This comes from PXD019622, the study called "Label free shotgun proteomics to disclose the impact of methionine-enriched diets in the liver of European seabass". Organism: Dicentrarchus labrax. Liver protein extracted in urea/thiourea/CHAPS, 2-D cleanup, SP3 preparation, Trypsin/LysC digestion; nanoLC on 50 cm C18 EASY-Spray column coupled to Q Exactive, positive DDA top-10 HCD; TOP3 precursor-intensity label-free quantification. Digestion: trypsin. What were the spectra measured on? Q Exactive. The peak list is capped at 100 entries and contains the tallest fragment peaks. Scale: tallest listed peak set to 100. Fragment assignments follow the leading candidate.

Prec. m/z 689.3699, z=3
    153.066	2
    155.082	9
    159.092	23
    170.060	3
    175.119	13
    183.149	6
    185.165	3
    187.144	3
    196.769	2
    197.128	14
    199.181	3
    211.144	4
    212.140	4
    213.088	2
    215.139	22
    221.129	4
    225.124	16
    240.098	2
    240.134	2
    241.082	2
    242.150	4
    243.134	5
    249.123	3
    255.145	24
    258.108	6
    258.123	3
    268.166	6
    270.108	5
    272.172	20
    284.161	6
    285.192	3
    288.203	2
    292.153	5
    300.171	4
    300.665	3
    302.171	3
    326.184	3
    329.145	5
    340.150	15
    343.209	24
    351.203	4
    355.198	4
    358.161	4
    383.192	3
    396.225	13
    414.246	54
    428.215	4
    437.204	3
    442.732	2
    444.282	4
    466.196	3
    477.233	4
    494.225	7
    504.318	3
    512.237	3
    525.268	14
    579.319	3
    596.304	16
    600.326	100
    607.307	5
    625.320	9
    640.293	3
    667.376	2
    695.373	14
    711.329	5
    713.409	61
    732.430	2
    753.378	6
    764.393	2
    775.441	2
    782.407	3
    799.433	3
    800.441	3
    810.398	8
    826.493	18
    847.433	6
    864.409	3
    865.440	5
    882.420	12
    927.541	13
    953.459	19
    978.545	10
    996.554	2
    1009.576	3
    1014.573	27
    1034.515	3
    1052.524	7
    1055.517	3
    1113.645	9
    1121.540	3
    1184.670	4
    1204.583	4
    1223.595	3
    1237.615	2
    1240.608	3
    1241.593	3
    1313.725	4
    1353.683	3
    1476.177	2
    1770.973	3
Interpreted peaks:
* 600.326 = y(5)
* 713.409 = y(6)
* 414.246 = y(4)
* 1014.573 = y(9)
* 343.209 = y(3)
* 255.145 = y(2)-17
* 159.092 = W immonium
* 215.139 = a(2)
* 272.172 = y(2)
* 953.459 = b(9)
* 826.493 = y(7)
* 225.124 = b(2)-18
* 596.304 = internal-PGLQEA
* 340.150 = b(3)-18
* 525.268 = internal-PGLQE
* 927.541 = y(8)
* 396.225 = internal-PGLQ
* 175.119 = y(1)
* 882.420 = b(8)
* 1113.645 = y(10)
* 155.082 = internal-PG
* 625.320 = b(6)
* 494.225 = b(5)-18
* 1052.524 = b(10)
* 258.108 = internal-QE
* 753.378 = b(7)
* 284.161 = internal-STL-18
* 268.166 = internal-PGL
* 329.145 = internal-QEA
* 270.108 = internal-DPG
* 607.307 = b(6)-18
* 292.153 = y(5)-17^2+
* 243.134 = b(2)
* 1184.670 = y(11)
* 242.150 = internal-LQ
* 358.161 = b(3)
* 1313.725 = y(12)
* 300.171 = internal-IW
* 428.215 = internal-GLQE
* 258.123 = internal-WA
* 383.192 = internal-LDPG
* 1034.515 = b(10)-18
* 512.237 = b(5)
* 437.204 = b(4)-18
* 1240.608 = b(12)
* 864.409 = b(8)-18
* 300.665 = y(5)^2+
* 1353.683 = b(13)
* 1121.540 = b(11)-18
* 302.171 = internal-STL
* 326.184 = y(3)-17
* 240.098 = internal-QE-18
* 240.134 = internal-AAP
* 996.554 = y(9)-18
* 213.088 = internal-DP
Putative peptide: ELDPGLQEAVSTLIWAAPR
Probability correct: 99%
PTMs: none | Chemical formula: C93H148N24O29 | Calculated monoisotopic mass: 2065.0844 Da | Share of listed intensity explained: 79% | Bond coverage: 16 of 18 | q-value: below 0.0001 | Protein: IST1 homolog (ist1, A0A8P4K283) | Organism: Dicentrarchus labrax | Neutral mass: 2065.088 Da | Residues the ladder does not order: E1-L2, P4-G5